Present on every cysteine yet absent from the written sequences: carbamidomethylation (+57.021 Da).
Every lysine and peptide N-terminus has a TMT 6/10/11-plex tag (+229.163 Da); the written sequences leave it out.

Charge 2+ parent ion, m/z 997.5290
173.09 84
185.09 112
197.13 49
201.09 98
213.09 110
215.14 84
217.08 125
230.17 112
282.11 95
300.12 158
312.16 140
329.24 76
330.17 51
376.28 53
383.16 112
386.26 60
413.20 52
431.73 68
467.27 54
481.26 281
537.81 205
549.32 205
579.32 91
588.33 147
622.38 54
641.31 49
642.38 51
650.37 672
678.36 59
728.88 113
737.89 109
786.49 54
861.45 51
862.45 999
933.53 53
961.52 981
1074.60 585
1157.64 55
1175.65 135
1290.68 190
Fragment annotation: int. TA (173.09); int. PD-CO (185.09); int. LT-H2O (197.13); int. AE (201.09); int. PD (213.09); int. LT (215.14); int. TD (217.08); whole tag (230.17); int. PDV (312.16); b1 (329.24); int. LTD (330.17); b2 (386.26); int. TPDV (413.20); b3 (549.32); a4 (622.38); int. PDVLTD (641.31); b4 (650.37); b6 (862.45); a7 (933.53); b7 (961.52); b8 (1074.60); b9-H2O (1157.64); b9 (1175.65); b10 (1290.68)
Sequences that fit:
* VGYTPDVLTDTTAELAV, probability 99%
Error: -1.2 ppm; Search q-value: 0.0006; Protein: Glyoxylate reductase/hydroxypyruvate reductase (GRHPR, Q9UBQ7); Position in protein: 100-116; Taxon: Homo sapiens; Precursor neutral mass: 1993.043 Da; Specificity: one end was not made by the enzyme; Order not shown by the fragments: P5-D6, T11-V17

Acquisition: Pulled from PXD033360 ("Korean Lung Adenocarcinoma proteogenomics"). The sample was sourced from Homo sapiens. Protein cleavage by trypsin. The mass spectrometer used was Q Exactive, with HCD as the fragmentation method.